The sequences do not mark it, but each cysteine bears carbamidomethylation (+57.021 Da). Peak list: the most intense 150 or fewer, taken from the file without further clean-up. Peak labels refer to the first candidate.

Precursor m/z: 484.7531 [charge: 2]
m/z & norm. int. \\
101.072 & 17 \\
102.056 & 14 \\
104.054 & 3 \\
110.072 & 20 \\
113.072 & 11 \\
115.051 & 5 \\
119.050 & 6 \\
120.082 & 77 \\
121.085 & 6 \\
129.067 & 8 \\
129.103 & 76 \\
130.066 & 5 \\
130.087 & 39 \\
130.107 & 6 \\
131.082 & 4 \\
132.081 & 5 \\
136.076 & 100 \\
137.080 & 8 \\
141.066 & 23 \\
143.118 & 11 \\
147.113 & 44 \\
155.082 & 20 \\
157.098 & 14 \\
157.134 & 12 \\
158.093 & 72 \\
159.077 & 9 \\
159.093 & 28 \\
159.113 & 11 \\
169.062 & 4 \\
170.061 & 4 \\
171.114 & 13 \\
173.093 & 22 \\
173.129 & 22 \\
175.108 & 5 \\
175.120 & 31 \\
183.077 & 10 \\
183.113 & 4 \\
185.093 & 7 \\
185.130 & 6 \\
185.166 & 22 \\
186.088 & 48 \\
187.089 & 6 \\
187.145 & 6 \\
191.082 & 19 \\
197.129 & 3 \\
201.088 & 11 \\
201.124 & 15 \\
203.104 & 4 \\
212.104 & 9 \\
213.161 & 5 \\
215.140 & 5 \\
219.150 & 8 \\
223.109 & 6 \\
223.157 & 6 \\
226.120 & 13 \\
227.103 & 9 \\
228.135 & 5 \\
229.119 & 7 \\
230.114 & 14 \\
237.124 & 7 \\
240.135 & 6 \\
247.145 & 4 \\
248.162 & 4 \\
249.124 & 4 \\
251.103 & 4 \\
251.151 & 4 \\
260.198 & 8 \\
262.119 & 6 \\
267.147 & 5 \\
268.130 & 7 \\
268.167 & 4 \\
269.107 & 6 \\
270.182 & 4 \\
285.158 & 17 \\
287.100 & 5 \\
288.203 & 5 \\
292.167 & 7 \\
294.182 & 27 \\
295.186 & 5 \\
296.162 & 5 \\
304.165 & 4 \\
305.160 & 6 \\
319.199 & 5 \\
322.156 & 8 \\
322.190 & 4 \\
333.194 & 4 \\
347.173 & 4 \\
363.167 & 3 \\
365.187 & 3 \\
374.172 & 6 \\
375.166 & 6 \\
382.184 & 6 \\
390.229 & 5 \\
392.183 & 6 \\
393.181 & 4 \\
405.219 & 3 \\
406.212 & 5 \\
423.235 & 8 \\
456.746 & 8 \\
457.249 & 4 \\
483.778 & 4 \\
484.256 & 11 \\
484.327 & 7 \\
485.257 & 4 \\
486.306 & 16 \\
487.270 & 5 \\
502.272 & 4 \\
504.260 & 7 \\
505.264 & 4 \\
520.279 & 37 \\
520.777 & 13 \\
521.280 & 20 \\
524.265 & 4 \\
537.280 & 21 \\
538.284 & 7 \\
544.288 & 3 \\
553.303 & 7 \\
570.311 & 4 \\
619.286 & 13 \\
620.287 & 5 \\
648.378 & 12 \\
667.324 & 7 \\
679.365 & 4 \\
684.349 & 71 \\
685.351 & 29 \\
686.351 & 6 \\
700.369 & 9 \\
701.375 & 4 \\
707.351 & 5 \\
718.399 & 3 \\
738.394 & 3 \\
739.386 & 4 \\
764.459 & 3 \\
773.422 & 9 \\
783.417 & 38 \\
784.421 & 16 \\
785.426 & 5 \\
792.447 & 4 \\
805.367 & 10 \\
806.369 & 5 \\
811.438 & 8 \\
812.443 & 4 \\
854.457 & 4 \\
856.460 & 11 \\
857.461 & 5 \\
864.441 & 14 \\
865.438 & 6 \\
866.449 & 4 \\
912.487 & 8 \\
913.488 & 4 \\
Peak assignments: 175.120 = y1 +R | 322.190 = y2 +F | 423.235 = y3 +T | 537.280 = y4 +N | 684.349 = y5 +F | 783.417 = y6 +V | 854.457 = y7 +A | 186.088 = b2 +NA | 285.158 = b3 +V | 305.160 = y2-NH3 | 406.212 = y3-NH3 | 667.324 = y5-NH3 | 169.062 = b2-NH3 | 267.147 = b3-H2O | 268.130 = b3-NH3 | 158.093 = a2 | 363.167 = internal FNT | 120.082 = immonium F | 121.085 = immonium F+i | 538.284 = y4+i | 685.351 = y5+i | 686.351 = y5+2i | 784.421 = y6+i | 785.426 = y6+2i
Putative peptide: NAVFNTFR
Confidence: secure
Modified residues: none
Calculated mass: 967.4876 Da
Intensity explained: 28%
Backbone bonds with an ion: 7 of 7
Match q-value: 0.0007
Protein match: Cytochrome b-c1 complex subunit 8, mitochondrial (QCR8, A0A1D8PHA2)
Residues: 44-51
Species: Candida albicans
Measured neutral mass: 967.492 Da
Specificity: one end was not made by the enzyme
Stretches of unproven order: none

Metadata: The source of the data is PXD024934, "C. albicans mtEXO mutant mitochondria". Organism(s): Candida albicans. Experimental condition: material: isolated mitochondria; extract: FASP trypsin digest. The proteins were cleaved with trypsin. Setup: LTQ Orbitrap Elite, HCD.